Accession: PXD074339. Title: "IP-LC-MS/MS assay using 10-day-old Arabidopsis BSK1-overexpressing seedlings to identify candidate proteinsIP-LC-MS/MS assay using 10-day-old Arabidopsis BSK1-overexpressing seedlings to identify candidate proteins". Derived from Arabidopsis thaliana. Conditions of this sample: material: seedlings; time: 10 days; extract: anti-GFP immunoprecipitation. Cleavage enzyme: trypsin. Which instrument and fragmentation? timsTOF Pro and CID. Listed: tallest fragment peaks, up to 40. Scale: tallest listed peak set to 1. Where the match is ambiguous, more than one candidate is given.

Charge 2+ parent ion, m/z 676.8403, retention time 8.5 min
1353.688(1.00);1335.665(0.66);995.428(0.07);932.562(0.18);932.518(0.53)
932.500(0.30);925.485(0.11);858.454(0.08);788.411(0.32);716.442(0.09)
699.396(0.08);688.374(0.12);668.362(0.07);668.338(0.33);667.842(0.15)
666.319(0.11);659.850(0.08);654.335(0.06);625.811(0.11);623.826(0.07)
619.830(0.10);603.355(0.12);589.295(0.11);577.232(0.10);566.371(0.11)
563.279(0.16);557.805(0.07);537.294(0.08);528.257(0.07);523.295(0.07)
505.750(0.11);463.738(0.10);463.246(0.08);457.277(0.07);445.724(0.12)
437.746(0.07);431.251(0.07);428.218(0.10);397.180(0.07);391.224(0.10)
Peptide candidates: {"[Carbamidomethyl]-GIAEHTNAAQQR": "long shot"}
Measured neutral mass: 1351.666 Da
Peaks accounted for: 788.41 [y7]; 563.28 [y10++]; 428.22 [b4]; 666.32 [b6]; 667.84 [precursor-H2O++]